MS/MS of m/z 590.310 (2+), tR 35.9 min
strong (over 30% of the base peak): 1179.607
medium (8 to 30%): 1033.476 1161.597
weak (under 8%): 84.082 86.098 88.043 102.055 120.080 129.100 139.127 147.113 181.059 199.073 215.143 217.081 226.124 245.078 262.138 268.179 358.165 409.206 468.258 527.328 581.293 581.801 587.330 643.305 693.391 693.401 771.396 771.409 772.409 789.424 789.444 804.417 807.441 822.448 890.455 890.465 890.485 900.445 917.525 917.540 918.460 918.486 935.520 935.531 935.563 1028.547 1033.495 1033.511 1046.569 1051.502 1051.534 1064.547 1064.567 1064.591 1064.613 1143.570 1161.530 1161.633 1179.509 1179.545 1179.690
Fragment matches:
y1+ +K	147.113
y2+ +D	262.138
y3+ +F	409.206
y5+ +RK	693.401
y6+ +E	822.448
y7+ +I	935.531
y8+ +E	1064.567
b2+ +DE	245.078
b3+ +I	358.165
b5+ +ER	643.305
b6+ +K	771.396
b7+ +F	918.460
b8+ +D	1033.495
y7-H2O+	917.525
y7-NH3+	918.486
y8-H2O+	1046.569
b7-H2O+	900.445
a2+	217.081
precursor-H2O++	581.293
precursor-NH3++	581.801
precursor+	1179.607
int(IERK)	527.328
Imm-K-NH3	84.082
Imm-L/I	86.098
Imm-E	102.055
Imm-F	120.080
Candidates: {"DEIERKFDK": "very high"}
Mods: none
Monoisotopic mass: 1178.5932 Da
Share of listed intensity explained: 64%
Source protein: U4/U6 small nuclear ribonucleoprotein Prp31 (PRPF31, Q8WWY3)
Location: 322-330
Species: Homo sapiens
Precursor neutral mass: 1178.605 Da

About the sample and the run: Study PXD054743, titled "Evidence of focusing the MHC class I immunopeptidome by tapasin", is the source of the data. Taxon: Homo sapiens. Sample details: strain: LCL 721.220; material: B-lymphoblast cell line; genotype: HLA-B*44:02 with tapasin; extract: MHC class I immunoaffinity purified peptides, acid eluted; fraction: 7. The peptides were measured without protease digestion. The instrument was TripleTOF 5600.